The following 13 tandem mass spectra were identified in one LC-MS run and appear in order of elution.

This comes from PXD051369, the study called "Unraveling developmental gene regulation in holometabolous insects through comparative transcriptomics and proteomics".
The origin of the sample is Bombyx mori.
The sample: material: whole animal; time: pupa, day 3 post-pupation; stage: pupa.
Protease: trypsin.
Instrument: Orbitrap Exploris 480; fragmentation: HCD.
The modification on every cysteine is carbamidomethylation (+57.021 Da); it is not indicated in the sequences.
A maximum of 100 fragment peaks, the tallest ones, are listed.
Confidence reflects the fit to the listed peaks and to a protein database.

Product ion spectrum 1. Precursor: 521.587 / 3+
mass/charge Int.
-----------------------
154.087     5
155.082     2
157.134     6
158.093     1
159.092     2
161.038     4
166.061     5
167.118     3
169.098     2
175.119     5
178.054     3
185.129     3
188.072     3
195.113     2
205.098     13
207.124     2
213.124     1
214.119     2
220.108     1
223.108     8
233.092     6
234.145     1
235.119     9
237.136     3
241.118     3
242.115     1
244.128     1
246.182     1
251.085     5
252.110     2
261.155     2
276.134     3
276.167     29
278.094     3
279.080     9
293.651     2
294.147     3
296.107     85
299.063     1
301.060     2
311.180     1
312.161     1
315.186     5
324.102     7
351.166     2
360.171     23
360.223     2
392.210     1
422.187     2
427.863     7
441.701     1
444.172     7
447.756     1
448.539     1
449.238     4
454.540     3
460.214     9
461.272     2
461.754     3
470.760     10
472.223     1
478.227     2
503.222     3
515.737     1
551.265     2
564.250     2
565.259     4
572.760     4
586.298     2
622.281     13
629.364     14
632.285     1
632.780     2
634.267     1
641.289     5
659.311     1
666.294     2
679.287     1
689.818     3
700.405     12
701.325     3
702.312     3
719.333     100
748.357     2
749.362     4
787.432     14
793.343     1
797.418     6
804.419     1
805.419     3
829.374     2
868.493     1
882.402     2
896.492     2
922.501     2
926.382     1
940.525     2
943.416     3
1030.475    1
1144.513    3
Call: LAPHNSGWNHGSGTK
Posterior probability: 0.90
Next best: none in contention
Cleavages seen: 8 of 14
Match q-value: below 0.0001
Peak identities:
| m/z | ion |
|---|---|
| 157.134 | a2 |
| 159.092 | imm(W) |
| 167.118 | b2-H2O |
| 185.129 | b2 |
| 293.651 | y6^2 |
| 392.210 | y4 |
| 427.863 | y12^3 |
| 449.238 | y5 |
| 460.214 | y13^3 |
| 472.223 | y9^2 |
| 515.737 | y10^2 |
| 564.250 | y11-NH3^2 |
| 572.760 | y11^2 |
| 586.298 | y6 |
| 632.285 | y12-H2O^2 |
| 632.780 | y12-NH3^2 |
| 641.289 | y12^2 |
| 689.818 | y13^2 |
| 1030.475 | y10 |
| 1144.513 | y11 |
Likely interfering peptide: CYPGSSDTR (2+, m/z 521.72): y1 175.119, y2 276.167, b2 324.102, y4 478.227, y5 565.259, y6 622.281, y7 719.333, y8 882.402

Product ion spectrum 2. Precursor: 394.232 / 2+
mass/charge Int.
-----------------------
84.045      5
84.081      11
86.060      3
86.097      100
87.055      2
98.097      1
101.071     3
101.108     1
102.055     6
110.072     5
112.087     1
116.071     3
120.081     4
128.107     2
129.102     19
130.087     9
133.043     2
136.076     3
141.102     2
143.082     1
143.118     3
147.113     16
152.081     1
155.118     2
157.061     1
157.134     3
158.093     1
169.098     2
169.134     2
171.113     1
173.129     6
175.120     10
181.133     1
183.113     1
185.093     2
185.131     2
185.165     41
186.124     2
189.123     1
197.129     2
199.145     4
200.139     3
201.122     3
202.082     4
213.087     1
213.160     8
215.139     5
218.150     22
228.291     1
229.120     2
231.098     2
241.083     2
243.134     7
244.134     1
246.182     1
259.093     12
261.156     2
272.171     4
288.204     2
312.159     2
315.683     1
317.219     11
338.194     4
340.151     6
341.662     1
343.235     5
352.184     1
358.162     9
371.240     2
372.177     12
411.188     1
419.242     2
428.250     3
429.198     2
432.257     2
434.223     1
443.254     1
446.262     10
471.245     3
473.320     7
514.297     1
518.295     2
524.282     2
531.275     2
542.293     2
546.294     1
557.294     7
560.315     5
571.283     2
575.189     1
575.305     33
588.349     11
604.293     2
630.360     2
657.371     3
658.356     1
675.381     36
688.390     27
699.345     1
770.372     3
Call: VLEEVAK
Posterior probability: 0.95
Next best: VIEEVAK, 0.05
These differ only by I and L, which have the same mass.
Cleavages seen: 6 of 6
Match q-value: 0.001
Peak identities under the best match:
| m/z | ion |
|---|---|
| 84.045 | imm(E-H2O) |
| 84.081 | imm(K-NH3) |
| 86.097 | imm(L/I) |
| 101.108 | imm(K) |
| 102.055 | imm(E) |
| 129.102 | y1-H2O |
| 130.087 | y1-NH3 |
| 143.118 | internal VA-CO |
| 147.113 | y1 |
| 171.113 | internal VA |
| 185.165 | a2 |
| 200.139 | y2-H2O |
| 201.122 | y2-NH3 |
| 213.160 | b2 |
| 215.139 | internal LE-CO |
| 218.150 | y2 |
| 229.120 | internal EV |
| 231.098 | internal EE-CO |
| 241.083 | internal EE-H2O |
| 243.134 | internal LE |
| 259.093 | internal EE |
| 317.219 | y3 |
| 340.151 | internal EEV-H2O |
| 358.162 | internal EEV |
| 372.177 | internal LEE |
| 428.250 | y4-H2O |
| 429.198 | internal EEVA |
| 443.254 | a4 |
| 446.262 | y4 |
| 471.245 | b4 |
| 557.294 | y5-H2O |
| 575.305 | y5 |
| 688.390 | y6 |

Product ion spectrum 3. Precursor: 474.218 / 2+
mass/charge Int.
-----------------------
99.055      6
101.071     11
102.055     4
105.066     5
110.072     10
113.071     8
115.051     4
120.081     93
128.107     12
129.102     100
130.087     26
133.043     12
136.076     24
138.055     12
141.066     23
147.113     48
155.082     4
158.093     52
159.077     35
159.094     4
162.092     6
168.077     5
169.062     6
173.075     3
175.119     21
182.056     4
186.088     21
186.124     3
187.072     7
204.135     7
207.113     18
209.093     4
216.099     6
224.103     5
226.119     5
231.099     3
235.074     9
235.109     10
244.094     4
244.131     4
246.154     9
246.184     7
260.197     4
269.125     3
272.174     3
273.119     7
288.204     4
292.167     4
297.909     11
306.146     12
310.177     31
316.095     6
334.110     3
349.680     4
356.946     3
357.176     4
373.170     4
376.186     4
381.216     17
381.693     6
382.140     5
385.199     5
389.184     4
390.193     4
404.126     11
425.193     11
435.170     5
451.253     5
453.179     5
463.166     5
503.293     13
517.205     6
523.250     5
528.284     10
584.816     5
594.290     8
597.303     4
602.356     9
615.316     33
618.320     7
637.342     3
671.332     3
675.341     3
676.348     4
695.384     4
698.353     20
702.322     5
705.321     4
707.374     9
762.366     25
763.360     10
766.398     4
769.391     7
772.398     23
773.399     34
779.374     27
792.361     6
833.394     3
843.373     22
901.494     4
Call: NAM[+15.9949]SFAYK
Posterior probability: 0.99
Next best: none in contention
Cleavages seen: 7 of 7
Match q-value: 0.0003
Peak identities:
| m/z | ion |
|---|---|
| 120.081 | imm(F) |
| 129.102 | y1-H2O |
| 130.087 | y1-NH3 |
| 136.076 | imm(Y) |
| 147.113 | y1 |
| 158.093 | a2 |
| 159.094 | a2 M+1 |
| 168.077 | b2-H2O |
| 169.062 | b2-NH3 |
| 186.088 | b2 |
| 269.125 | b3-CH4SO |
| 292.167 | y2-H2O |
| 306.146 | internal SFA |
| 310.177 | y2 |
| 316.095 | b3-NH3 |
| 373.170 | y6-NH3^2 |
| 381.216 | y3 |
| 453.179 | internal AM[+15.9949]SF |
| 528.284 | y4 |
| 597.303 | y5-H2O |
| 615.316 | y5 |
| 698.353 | y6-CH4SO |
| 769.391 | y7-CH4SO |
| 833.394 | y7 |

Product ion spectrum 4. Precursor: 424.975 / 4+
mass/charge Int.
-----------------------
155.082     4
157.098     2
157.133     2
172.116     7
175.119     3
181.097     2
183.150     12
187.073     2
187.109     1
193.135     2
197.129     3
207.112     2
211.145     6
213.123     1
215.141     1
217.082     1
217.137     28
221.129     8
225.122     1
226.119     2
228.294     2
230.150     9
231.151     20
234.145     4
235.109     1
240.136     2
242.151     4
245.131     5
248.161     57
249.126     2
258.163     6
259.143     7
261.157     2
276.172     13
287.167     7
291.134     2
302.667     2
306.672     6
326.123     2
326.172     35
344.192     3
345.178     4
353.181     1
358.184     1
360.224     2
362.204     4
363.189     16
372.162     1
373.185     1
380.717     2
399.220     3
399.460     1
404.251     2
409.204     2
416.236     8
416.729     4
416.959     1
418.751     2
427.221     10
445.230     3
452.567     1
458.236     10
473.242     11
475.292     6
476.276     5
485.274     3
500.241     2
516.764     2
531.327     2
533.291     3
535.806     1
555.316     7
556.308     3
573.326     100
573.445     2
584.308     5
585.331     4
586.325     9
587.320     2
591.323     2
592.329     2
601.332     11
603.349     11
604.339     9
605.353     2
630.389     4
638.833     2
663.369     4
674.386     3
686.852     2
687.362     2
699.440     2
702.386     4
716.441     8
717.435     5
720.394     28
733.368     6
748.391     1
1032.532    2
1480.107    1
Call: NPLPDKDAIEAEKEK
Posterior probability: 0.90
Next best: none in contention
Cleavages seen: 6 of 14
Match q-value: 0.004
Peak identities:
| m/z | ion |
|---|---|
| 245.131 | y6^3 |
| 302.667 | y5^2 |
| 358.184 | y6-H2O^2 |
| 404.251 | y3 |
| 458.236 | y12^3 |
| 516.764 | y9^2 |
| 533.291 | y4 |
| 586.325 | y5-H2O |
| 604.339 | y5 |
| 686.852 | y12^2 |
| 733.368 | y6 |
| 1032.532 | y9 |

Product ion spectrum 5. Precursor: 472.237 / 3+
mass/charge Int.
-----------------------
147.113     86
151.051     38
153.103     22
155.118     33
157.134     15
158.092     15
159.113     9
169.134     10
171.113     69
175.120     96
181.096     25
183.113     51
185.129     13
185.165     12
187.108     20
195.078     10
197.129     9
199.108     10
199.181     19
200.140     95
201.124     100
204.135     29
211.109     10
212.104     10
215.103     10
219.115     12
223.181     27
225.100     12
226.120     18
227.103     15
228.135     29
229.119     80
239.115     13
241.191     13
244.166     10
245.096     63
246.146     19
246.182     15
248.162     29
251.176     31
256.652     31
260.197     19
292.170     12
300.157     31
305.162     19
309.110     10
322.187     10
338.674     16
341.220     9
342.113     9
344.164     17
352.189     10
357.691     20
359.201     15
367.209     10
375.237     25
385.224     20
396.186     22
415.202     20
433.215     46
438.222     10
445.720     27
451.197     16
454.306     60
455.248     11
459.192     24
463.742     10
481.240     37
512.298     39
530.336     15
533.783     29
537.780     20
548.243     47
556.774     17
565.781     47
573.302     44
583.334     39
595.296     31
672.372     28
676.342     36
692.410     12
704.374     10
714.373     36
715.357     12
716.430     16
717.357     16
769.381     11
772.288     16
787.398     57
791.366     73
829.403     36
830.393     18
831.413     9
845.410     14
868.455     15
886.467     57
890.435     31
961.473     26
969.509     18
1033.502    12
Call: GLNPM[+15.9949]VDVTSHTK
Posterior probability: 0.99
Next best: none in contention
Cleavages seen: 10 of 12
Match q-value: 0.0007
Peak identities:
| m/z | ion |
|---|---|
| 147.113 | y1 |
| 153.103 | b2-H2O |
| 171.113 | b2 |
| 248.162 | y2 |
| 367.209 | y3-H2O |
| 385.224 | y3 |
| 533.783 | y10-CH4SO^2 |
| 556.774 | y10-H2O^2 |
| 565.781 | y10^2 |
| 573.302 | y5 |
| 672.372 | y6 |
| 769.381 | y7-H2O |
| 787.398 | y7 |
| 868.455 | y8-H2O |
| 886.467 | y8 |
| 969.509 | y9-CH4SO |
| 1033.502 | y9 |

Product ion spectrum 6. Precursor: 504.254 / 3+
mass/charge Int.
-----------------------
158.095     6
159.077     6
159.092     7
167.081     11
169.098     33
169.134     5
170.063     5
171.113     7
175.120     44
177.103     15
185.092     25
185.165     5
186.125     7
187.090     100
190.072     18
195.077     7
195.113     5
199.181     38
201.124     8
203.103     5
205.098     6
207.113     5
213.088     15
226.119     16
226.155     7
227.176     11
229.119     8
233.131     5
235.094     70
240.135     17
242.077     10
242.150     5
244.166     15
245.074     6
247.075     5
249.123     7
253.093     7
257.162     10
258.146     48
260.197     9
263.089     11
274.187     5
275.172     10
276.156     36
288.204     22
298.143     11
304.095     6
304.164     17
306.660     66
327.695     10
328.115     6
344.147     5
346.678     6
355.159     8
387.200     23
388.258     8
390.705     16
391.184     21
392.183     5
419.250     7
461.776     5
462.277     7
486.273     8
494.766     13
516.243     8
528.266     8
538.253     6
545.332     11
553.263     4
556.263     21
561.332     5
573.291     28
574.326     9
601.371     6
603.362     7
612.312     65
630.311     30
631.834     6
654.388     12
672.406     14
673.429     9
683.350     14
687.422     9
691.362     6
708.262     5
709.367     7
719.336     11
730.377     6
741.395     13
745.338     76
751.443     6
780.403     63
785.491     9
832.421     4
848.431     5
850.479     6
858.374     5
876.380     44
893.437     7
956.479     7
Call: ETENDHIANVLQK
Posterior probability: 0.90
Next best: none in contention
Cleavages seen: 8 of 12
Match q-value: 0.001
Peak identities:
| m/z | ion |
|---|---|
| 203.103 | a2 |
| 213.088 | b2-H2O |
| 244.166 | y4^2 |
| 257.162 | y2-H2O |
| 258.146 | y2-NH3 |
| 275.172 | y2 |
| 388.258 | y3 |
| 461.776 | y8^2 |
| 601.371 | y5 |
| 631.834 | y11-H2O^2 |
| 672.406 | y6 |
| 691.362 | y12^2 |
| 708.262 | b6-H2O |
| 785.491 | y7 |

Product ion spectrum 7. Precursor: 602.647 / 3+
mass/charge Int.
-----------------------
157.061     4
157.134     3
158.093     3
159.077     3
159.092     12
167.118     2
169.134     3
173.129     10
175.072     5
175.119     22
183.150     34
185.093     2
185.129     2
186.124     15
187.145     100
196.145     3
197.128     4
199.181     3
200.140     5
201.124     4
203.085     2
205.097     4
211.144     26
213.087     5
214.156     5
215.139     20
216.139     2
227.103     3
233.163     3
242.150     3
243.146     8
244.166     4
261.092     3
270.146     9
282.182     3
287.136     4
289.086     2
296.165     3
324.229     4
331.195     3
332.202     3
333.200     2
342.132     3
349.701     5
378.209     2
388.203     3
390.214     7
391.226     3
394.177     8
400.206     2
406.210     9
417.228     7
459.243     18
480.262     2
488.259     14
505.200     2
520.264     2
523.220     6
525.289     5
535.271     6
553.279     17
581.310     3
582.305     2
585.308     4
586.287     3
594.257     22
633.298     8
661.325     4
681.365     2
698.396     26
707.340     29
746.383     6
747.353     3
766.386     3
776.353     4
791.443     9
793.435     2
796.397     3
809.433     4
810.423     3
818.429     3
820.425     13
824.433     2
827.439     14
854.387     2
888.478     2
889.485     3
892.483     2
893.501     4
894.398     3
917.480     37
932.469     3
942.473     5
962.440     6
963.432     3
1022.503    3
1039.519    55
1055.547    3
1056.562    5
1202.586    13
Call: TLFGGKYPDEPLAQNR
Posterior probability: 0.99
Next best: none in contention
Cleavages seen: 8 of 15
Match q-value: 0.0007
Peak identities:
| m/z | ion |
|---|---|
| 158.093 | y1-NH3 |
| 175.119 | y1 |
| 187.145 | a2 |
| 197.128 | b2-H2O |
| 215.139 | b2 |
| 243.146 | internal GGK |
| 282.182 | internal PLA |
| 342.132 | internal PDE |
| 349.701 | y6^2 |
| 390.214 | internal FGGK |
| 406.210 | internal GGKY |
| 488.259 | y4 |
| 520.264 | y9^2 |
| 681.365 | y6-NH3 |
| 698.396 | y6 |
| 796.397 | y14^2 |
| 809.433 | y7-H2O |
| 827.439 | y7 |
| 942.473 | y8 |
| 1039.519 | y9 |
| 1202.586 | y10 |

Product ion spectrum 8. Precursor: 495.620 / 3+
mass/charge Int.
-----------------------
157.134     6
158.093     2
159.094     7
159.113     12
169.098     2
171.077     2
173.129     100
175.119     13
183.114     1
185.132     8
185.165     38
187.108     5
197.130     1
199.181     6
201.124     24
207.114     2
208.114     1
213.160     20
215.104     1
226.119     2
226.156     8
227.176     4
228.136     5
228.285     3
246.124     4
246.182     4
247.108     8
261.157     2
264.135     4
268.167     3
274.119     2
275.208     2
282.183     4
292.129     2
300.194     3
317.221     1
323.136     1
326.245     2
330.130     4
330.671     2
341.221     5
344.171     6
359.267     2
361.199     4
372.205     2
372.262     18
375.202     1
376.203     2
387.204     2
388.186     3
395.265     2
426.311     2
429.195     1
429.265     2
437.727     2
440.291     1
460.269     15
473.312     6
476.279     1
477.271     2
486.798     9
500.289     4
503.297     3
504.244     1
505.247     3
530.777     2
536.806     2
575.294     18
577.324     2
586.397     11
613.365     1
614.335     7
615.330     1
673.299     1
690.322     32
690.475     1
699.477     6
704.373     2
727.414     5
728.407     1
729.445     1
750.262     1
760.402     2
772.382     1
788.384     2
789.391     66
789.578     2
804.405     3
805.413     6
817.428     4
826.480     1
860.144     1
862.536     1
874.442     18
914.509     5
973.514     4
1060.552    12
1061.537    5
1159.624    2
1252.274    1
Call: VLIVSVGGSWDPKK
Posterior probability: 0.99
Next best: none in contention
Cleavages seen: 9 of 13
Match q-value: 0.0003
Peak identities:
| m/z | ion |
|---|---|
| 159.094 | imm(W) |
| 185.165 | a2 |
| 213.160 | b2 |
| 275.208 | y2 |
| 282.183 | internal IVS-H2O |
| 300.194 | internal IVS |
| 326.245 | b3 |
| 372.262 | y3 |
| 437.727 | y8^2 |
| 530.777 | y10^2 |
| 760.402 | y6 |
| 817.428 | y7 |
| 874.442 | y8 |
| 973.514 | y9 |
| 1060.552 | y10 |
| 1159.624 | y11 |

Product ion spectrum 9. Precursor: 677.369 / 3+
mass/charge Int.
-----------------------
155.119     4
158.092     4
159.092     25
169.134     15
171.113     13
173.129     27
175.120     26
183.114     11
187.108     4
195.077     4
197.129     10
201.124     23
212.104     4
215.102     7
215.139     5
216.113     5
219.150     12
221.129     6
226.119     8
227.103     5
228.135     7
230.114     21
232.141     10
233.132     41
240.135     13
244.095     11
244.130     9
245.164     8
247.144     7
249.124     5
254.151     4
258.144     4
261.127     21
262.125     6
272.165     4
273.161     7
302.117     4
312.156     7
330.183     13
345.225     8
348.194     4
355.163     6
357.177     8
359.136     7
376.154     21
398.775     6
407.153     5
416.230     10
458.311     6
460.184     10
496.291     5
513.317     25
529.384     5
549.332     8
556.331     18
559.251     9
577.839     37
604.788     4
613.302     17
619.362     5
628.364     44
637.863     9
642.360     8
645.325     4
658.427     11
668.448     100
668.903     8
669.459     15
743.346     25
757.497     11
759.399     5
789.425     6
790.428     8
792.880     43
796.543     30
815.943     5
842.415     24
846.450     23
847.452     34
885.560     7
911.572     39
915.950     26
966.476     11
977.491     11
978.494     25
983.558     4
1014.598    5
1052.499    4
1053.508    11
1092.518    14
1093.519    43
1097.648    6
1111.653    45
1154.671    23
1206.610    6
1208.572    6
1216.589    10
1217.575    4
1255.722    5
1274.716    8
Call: GITQLNEYPEQVELLRK
Posterior probability: 0.90
Next best: none in contention
Cleavages seen: 11 of 16
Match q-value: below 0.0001
Peak identities:
| m/z | ion |
|---|---|
| 171.113 | b2 |
| 254.151 | b3-H2O |
| 272.165 | b3 |
| 529.384 | y4 |
| 556.331 | y9^2 |
| 637.863 | y10^2 |
| 658.427 | y5 |
| 757.497 | y6 |
| 759.399 | y12^2 |
| 815.943 | y13^2 |
| 885.560 | y7 |
| 1014.598 | y8 |
| 1111.653 | y9 |
| 1274.716 | y10 |

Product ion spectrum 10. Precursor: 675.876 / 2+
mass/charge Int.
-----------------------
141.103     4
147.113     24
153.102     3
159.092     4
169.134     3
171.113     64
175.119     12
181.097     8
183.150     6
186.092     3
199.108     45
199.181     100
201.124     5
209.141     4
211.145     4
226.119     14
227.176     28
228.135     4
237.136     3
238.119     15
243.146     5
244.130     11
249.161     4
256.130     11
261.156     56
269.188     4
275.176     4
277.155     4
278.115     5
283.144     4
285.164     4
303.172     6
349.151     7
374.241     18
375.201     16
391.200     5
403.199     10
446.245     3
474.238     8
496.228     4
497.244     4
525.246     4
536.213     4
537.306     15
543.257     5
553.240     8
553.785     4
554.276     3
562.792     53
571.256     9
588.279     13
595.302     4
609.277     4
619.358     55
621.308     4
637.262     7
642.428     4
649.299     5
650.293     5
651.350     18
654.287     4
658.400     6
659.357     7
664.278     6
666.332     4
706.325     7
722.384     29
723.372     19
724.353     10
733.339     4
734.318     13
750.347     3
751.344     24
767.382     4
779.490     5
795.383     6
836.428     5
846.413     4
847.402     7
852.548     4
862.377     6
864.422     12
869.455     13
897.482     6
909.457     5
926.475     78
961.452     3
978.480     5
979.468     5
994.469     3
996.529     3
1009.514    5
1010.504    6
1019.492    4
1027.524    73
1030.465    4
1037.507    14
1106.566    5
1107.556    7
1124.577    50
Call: ILPTGFANYINK
Posterior probability: 0.99
Next best: none in contention
Cleavages seen: 10 of 11
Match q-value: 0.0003
Peak identities:
| m/z | ion |
|---|---|
| 147.113 | y1 |
| 171.113 | internal PT-CO |
| 181.097 | internal PT-H2O |
| 183.150 | internal LP-CO |
| 199.108 | internal PT |
| 199.181 | a2 |
| 211.145 | internal LP |
| 227.176 | b2 |
| 228.135 | internal IN |
| 238.119 | internal PTG-H2O |
| 243.146 | y2-H2O |
| 244.130 | y2-NH3 |
| 249.161 | internal YI-CO |
| 256.130 | internal PTG |
| 261.156 | y2 |
| 277.155 | internal YI |
| 278.115 | internal NY |
| 349.151 | internal ANY |
| 374.241 | y3 |
| 391.200 | internal NYI |
| 403.199 | internal PTGF |
| 474.238 | internal PTGFA |
| 537.306 | y4 |
| 553.785 | y10-H2O^2 |
| 554.276 | y10-NH3^2 |
| 562.792 | y10^2 |
| 588.279 | internal PTGFAN |
| 651.350 | y5 |
| 722.384 | y6 |
| 869.455 | y7 |
| 909.457 | y8-NH3 |
| 926.475 | y8 |
| 1009.514 | y9-H2O |
| 1010.504 | y9-NH3 |
| 1027.524 | y9 |
| 1106.566 | y10-H2O |
| 1107.556 | y10-NH3 |
| 1124.577 | y10 |

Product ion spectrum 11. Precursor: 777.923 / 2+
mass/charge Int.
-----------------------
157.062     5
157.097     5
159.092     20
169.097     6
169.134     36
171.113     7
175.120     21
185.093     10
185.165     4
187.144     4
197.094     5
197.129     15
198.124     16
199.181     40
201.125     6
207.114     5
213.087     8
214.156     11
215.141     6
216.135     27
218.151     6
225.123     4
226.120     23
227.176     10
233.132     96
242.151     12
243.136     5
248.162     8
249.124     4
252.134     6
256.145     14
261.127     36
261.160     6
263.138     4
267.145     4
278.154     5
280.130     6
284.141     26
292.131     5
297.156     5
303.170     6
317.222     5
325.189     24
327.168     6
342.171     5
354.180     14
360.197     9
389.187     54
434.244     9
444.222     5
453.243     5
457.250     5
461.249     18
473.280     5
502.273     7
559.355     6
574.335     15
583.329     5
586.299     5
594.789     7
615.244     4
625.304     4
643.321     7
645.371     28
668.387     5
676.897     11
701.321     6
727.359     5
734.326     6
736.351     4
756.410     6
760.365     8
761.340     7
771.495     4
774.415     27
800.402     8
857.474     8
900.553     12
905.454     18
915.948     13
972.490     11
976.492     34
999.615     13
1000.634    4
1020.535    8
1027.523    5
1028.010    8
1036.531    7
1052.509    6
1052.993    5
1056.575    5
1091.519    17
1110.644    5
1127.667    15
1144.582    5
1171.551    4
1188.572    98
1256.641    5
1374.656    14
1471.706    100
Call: SDPQQVELVLEVAK
Posterior probability: 0.90
Next best: none in contention
Cleavages seen: 8 of 13
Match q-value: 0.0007
Peak identities:
| m/z | ion |
|---|---|
| 201.125 | y2-NH3 |
| 218.151 | y2 |
| 317.222 | y3 |
| 559.355 | y5 |
| 668.387 | y12-NH3^2 |
| 676.897 | y12^2 |
| 771.495 | y7 |
| 900.553 | y8 |
| 999.615 | y9 |
| 1110.644 | y10-NH3 |
| 1127.667 | y10 |
Likely interfering peptide: M[+15.9949]LQLGSSKPWPDAMEAITGQR (3+, m/z 778.05): y1 175.120, b2 261.127, b3 389.187, y4 461.249, b4 502.273, y5 574.335, y6 645.371, y7 774.415, y8 905.454, y9 976.492, y10 1091.519, b10 1144.582, y11 1188.572, y12 1374.656, y13 1471.706

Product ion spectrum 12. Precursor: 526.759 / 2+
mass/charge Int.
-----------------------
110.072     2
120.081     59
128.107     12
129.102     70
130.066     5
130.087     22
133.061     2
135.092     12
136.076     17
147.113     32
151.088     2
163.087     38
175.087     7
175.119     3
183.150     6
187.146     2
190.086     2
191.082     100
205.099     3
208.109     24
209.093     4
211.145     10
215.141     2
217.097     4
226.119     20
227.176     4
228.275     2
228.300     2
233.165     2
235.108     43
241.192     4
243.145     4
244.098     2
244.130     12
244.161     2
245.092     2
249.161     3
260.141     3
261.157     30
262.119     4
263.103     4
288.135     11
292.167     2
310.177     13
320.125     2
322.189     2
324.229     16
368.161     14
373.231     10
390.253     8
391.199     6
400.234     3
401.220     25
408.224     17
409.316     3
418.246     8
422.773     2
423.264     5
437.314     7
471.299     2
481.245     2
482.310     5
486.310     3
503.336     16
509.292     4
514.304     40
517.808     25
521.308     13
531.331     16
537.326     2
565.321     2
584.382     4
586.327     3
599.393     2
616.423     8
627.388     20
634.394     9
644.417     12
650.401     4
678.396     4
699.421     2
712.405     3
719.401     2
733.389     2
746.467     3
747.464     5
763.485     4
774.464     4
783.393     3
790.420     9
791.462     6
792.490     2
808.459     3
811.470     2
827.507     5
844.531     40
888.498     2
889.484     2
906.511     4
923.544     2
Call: DFGFYIYK
Posterior probability: 0.99
Next best: none in contention
Cleavages seen: 6 of 7
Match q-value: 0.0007
Peak identities:
| m/z | ion |
|---|---|
| 120.081 | imm(F) |
| 129.102 | y1-H2O |
| 130.087 | y1-NH3 |
| 136.076 | imm(Y) |
| 147.113 | y1 |
| 235.108 | a2 |
| 245.092 | b2-H2O |
| 263.103 | b2 |
| 292.167 | y2-H2O |
| 310.177 | y2 |
| 320.125 | b3 |
| 368.161 | internal GFY |
| 423.264 | y3 |
| 481.245 | internal GFYI |
| 586.327 | y4 |
| 733.389 | y5 |
| 790.420 | y6 |

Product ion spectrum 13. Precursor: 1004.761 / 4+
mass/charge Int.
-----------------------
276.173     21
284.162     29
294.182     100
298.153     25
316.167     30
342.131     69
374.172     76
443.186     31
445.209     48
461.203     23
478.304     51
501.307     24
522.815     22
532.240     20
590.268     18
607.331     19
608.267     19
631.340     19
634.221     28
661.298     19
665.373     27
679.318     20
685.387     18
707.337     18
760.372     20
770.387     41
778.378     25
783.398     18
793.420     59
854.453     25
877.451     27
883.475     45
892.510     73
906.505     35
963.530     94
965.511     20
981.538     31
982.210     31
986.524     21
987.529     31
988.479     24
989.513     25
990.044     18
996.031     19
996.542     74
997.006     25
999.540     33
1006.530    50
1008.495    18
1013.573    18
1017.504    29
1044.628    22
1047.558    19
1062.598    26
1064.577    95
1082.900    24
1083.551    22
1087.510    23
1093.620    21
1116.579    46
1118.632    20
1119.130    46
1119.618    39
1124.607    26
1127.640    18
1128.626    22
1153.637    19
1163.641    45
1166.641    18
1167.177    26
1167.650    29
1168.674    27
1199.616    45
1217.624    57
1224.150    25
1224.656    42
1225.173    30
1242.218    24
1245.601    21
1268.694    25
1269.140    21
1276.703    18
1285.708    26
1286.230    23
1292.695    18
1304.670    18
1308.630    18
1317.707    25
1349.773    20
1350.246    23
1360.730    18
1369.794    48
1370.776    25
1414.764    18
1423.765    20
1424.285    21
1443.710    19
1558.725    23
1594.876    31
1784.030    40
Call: NPATHLKDPDM[+15.9949]FWDFLTLRPETIHQLLYLFGDR
Posterior probability: 0.90
Next best: none in contention
Cleavages seen: 9 of 32
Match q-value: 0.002
Peak identities:
| m/z | ion |
|---|---|
| 607.331 | y5 |
| 631.340 | y10^2 |
| 770.387 | y6 |
| 877.451 | b8 |
| 883.475 | y7 |
| 996.542 | y8 |
| 1082.900 | b27^3 |
| 1124.607 | y9 |
| 1166.641 | y19^2 |
| 1224.150 | y20^2 |
| 1224.656 | y20^2 M+1 |